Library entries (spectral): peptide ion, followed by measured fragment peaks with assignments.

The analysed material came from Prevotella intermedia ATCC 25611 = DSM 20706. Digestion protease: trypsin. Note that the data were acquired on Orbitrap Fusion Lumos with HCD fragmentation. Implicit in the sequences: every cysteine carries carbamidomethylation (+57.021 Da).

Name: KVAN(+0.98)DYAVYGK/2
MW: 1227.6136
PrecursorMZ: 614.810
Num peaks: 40
101.11 9 a_1
129.10 100 y_1-H2O
130.09 6 y_1-NH3
136.08 14 imm(Y)
147.11 12 y_1
155.12 6
183.15 14
186.12 6 y_2-H2O
200.18 5 a_2
201.12 9
204.13 30 y_2
210.16 5 b_2-H2O
228.17 10 b_2
299.21 5 b_3
367.20 35 y_3
414.23 7 b_4
437.25 4
465.16 6 int AN(+0.98)DY
466.27 8 y_4
529.26 5 b_5
536.20 5
537.30 5 y_5
564.23 6
574.29 5
582.81 11
606.30 9 p-NH3²⁺
635.27 11
700.37 8 y_6
763.36 8 b_7
798.33 4
815.39 12 y_7
834.43 4 a_8
862.43 14 b_8
930.42 15 y_8
935.47 7
999.47 4
1001.45 47 y_9
1036.51 9
1100.52 18 y_10
1101.52 18 y_10+i
Est. probability: 0.99

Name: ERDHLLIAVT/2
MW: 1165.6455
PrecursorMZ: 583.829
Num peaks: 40
86.10 25 imm(L/I)
120.06 8 y_1
120.08 6
129.10 5
136.08 10
143.12 9 int AV-CO
171.11 17 int AV
175.12 4
178.24 4
185.13 6 int IA
199.18 3 int LL-CO
201.12 5 y_2-H2O
215.14 4
219.13 15 y_2
227.17 4 int LL
272.16 5 y_3-H2O
298.21 4 int LIA
312.17 10
326.16 44 b_5²⁺
368.71 18
382.71 100 b_6²⁺
401.18 4 b_3
418.22 3
425.25 19
430.24 4 b_7-H2O²⁺
439.25 63 b_7²⁺
460.77 5
466.26 4
474.77 63 b_8²⁺
524.30 4 b_9²⁺
538.24 19 b_4
651.32 29 b_5
731.37 3
736.41 7 a_6
764.40 42 b_6
849.49 7 a_7
877.49 16 b_7
920.53 8 a_8
948.52 30 b_8
1047.59 4 b_9
Est. probability: 0.98